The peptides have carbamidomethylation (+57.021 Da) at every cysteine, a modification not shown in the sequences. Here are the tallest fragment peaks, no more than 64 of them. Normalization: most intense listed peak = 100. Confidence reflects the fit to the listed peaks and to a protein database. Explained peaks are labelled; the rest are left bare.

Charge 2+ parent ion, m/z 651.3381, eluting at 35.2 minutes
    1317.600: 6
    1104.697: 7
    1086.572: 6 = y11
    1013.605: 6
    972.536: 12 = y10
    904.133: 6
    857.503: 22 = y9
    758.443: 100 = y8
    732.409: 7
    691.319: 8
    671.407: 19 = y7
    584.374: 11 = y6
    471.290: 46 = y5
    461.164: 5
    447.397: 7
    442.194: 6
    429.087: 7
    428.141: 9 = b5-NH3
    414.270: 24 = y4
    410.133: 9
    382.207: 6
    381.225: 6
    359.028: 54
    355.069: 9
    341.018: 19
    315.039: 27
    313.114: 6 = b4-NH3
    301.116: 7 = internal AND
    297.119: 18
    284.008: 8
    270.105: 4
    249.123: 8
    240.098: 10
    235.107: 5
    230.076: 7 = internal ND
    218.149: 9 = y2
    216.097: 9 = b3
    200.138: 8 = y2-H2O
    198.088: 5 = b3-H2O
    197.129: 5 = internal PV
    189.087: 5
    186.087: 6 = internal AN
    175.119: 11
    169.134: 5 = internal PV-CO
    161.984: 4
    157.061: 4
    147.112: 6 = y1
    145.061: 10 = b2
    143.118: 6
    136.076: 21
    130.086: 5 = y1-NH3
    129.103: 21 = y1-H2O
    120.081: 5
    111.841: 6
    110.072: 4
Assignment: SGANDVSSLGPVAK
Certainty: very strong
Chemical formula: C54H92N16O21
Precursor error: -0.5 ppm
Protein: UDP-glucose:glycoprotein glucosyltransferase 2 (UGGT2, Q9NYU1)
Stretches of unproven order: S1-G2, P11-V12

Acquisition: Origin (species): Homo sapiens. These are HCD spectra.